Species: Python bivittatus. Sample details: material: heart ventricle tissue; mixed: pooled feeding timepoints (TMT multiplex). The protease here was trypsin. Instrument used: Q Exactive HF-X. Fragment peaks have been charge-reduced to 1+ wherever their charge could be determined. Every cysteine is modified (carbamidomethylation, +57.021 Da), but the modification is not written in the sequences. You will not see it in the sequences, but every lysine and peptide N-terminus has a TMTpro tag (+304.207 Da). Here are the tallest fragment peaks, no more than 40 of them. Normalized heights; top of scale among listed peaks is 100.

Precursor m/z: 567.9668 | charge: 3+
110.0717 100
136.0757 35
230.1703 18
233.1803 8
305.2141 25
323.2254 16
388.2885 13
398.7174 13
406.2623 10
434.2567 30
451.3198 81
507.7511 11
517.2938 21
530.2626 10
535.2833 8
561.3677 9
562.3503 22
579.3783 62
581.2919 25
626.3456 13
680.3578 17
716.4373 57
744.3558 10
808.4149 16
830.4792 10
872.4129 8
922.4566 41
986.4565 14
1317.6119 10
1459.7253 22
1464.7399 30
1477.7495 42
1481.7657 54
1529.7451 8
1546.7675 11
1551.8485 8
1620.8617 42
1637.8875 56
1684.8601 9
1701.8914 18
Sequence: EM[Oxidation]YQNHQK [0.99]
Modifications: oxidation on M2
Calculated mass: 1700.8801 Da
Error: -0.9 ppm
Matched intensity: 60%
Bonds covered: 7 of 7
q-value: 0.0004
Protein match: DNA repair protein RAD50 (LOC103067205, A0A9F2RC23)
Location: 306-313
Measured neutral mass: 1700.879 Da
Stretches of unproven order: none
Ion assignments: 110.0717 (H immonium) | 136.0757 (Y immonium) | 305.2141 (whole tag) | 406.2623 (a(1)) | 434.2567 (b(1)) | 451.3198 (y(1)) | 517.2938 (b(2)-CH4SO) | 561.3677 (y(2)-H2O) | 562.3503 (y(2)-NH3) | 579.3783 (y(2)) | 581.2919 (b(2)) | 680.3578 (b(3)-CH4SO) | 716.4373 (y(3)) | 744.3558 (b(3)) | 808.4149 (b(4)-CH4SO) | 830.4792 (y(4)) | 872.4129 (b(4)) | 922.4566 (b(5)-CH4SO) | 986.4565 (b(5)) | 1701.8914 (prec)